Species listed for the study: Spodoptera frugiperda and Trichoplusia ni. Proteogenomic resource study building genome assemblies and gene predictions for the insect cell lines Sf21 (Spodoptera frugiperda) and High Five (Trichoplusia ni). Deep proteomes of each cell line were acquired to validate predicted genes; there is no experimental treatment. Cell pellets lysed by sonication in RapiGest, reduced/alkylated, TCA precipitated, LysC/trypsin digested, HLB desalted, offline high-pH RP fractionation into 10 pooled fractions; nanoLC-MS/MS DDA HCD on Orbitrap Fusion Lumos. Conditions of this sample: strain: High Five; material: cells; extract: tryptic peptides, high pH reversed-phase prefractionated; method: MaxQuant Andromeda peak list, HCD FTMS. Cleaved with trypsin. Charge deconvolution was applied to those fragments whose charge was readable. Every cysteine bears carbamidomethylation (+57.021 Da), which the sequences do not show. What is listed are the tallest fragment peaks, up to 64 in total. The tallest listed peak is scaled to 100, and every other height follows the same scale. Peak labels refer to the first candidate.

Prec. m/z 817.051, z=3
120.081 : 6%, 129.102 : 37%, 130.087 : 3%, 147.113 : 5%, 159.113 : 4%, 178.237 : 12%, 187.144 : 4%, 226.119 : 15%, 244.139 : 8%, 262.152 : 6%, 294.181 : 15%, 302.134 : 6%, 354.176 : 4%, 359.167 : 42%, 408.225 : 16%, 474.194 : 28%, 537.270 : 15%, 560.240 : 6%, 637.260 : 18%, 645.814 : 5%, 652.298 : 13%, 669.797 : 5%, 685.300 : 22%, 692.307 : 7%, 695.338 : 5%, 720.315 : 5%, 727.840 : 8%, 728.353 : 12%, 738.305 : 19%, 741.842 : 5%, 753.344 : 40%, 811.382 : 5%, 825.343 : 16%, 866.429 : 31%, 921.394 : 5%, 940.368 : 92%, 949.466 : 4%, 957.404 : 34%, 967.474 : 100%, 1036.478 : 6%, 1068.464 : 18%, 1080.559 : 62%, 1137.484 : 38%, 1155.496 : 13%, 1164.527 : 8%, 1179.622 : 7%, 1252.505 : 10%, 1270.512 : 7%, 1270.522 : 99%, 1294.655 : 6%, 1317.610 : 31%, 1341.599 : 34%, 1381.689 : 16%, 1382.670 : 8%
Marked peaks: 147.113 y1, 294.181 y2, 408.225 y3, 537.270 y4, 652.298 y5, 753.344 y6, 866.429 y7, 967.474 y8, 1080.559 y9, 1179.622 y10, 1294.655 y11, 1381.689 y12, 244.139 b2, 359.167 b3, 474.194 b4, 637.260 b5, 738.305 b6, 825.343 b7, 940.368 b8, 1068.464 b9, 1155.496 b10, 1270.522 b11, 685.300 b12++, 741.842 b13++, 129.102 y1-H2O, 130.087 y1-NH3, 949.466 y8-H2O, 1137.484 b10-H2O, 1252.505 b11-H2O, 811.382 precursor-NH3+++, 302.134 int(SDV), 120.081 imm(F)
Candidates: {"RSN(+0.98)DYTSDKSDVITLTDENFK": "near certain, 98%"}
Chemical formula: C103H161N27O42
Calculated mass: 2448.1292 Da
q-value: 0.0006
Source protein: protein disulfide-isomerase (LOC113496778, A0A7E5VUT9)
Protein's organism: Trichoplusia ni
Neutral mass: 2448.131 Da
Residues whose order the peaks leave open: R1-S2